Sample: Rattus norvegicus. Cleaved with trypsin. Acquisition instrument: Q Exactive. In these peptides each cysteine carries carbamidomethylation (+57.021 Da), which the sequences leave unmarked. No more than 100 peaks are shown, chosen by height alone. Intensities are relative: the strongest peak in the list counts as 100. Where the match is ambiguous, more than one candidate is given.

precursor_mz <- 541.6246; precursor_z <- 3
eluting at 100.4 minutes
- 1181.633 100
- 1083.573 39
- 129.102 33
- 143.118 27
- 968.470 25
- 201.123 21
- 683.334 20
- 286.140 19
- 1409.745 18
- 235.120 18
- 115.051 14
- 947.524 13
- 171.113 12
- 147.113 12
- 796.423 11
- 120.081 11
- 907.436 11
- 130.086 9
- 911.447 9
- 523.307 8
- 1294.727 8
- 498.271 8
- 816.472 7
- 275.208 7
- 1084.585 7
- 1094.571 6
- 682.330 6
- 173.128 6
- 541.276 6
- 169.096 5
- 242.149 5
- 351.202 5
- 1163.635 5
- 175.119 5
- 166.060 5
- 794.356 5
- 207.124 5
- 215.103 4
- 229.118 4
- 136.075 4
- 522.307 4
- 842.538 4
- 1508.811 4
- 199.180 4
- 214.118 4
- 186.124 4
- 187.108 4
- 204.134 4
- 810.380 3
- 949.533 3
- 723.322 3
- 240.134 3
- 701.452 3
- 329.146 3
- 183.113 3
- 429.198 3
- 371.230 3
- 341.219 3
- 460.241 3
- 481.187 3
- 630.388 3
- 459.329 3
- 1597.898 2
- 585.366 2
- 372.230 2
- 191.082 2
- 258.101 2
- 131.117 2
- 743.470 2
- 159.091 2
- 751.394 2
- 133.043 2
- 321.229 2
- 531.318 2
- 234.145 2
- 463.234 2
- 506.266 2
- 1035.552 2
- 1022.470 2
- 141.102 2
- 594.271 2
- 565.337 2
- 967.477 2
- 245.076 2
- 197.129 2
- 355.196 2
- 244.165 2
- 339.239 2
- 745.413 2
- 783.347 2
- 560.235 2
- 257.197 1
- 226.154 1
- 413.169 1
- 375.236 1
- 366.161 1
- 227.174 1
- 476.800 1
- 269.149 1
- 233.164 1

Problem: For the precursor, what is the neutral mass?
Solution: (m/z − 1.00728) × 3 = 1621.852 Da.

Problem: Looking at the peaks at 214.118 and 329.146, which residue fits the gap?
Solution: gap=115.028; residue=aspartate (D); residue mass=115.027

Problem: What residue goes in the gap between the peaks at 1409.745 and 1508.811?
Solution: The observed gap, 99.066, agrees with the residue mass of valine (V), 99.068.

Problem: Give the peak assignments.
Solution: b1+ (115.051), y1-H2O+ (129.102), y1-NH3+ (130.086), y1+ (147.113), a2+ (186.124), b2+ (214.118), y2-H2O+ (257.197), y2+ (275.208), b3+ (329.146), int. PHM (366.161), int. DIEA (429.198), y4+ (459.329), int. PHMD (481.187), int. PHMDI (594.271), y6+ (701.452), y7+ (816.472), y8+ (947.524), y10-H2O+ (1163.635), y10+ (1181.633), y11+ (1294.727), y12+ (1409.745), y13+ (1508.811)

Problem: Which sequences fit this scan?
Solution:
1. (+43.01)-AVDIPHMDIEALKK [85%]

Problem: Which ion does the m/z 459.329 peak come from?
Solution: For m/z 459.329, the assignment is y4+: the last 4 residues (ALKK), charge 1+.

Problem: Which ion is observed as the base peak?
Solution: The ion y10+ accounts for m/z 1181.633: the last 10 residues (PHMDIEALKK), charge 1+.